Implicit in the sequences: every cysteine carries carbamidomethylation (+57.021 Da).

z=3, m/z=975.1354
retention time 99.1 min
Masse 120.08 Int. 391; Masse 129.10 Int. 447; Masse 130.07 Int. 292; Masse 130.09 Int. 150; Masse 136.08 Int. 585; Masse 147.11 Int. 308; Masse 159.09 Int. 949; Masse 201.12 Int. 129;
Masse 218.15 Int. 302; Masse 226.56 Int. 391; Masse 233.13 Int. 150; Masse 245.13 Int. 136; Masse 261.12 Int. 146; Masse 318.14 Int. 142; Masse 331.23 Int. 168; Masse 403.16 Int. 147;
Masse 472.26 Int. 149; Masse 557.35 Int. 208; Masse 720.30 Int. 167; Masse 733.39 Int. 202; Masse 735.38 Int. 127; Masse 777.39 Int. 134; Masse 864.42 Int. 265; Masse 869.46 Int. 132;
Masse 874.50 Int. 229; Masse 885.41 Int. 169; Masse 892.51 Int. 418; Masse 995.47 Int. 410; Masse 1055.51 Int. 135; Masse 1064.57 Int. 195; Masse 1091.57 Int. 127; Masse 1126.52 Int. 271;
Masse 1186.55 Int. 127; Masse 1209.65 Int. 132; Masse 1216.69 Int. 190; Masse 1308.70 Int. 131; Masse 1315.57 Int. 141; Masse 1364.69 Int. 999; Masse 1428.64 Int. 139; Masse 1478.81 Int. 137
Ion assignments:
  129.10 y1-H2O
  130.09 y1-NH3
  136.08 immonium Y
  147.11 y1
  159.09 immonium W
  201.12 y2-NH3
  218.15 y2
  233.13 int PY-CO
  261.12 int PY
  318.14 int PYG
  331.23 y3
  403.16 int WTD
  720.30 int PYGWTD
  733.39 y6
  864.42 y7
  874.50 b8-H2O
  892.51 b8
  995.47 y8
  1126.52 y9
  1209.65 b11
Peptide candidates:
#1 KLSYTISVPYGWTDWMMMCELIAK (prob. 0.90)
Modifications: only the fixed ones
Elemental formula: C134H203N29O36S4
Share of listed intensity explained: 56%
Backbone bonds with an ion: 9 of 23
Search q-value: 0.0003
Protein: ABC-type dipeptide transport system, periplasmic component (Ferpe_0409, H9UAK6)
Order not shown by the fragments: K1-V8, P9-G11, W12-W15, C19-L21

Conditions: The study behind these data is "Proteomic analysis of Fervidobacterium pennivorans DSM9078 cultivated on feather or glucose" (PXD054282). Sample organism: Fervidobacterium pennivorans DSM 9078. Experimental condition: strain: DSM 9078; genome: CP003260. Proteolysis: trypsin. Recorded on Orbitrap Exploris 480.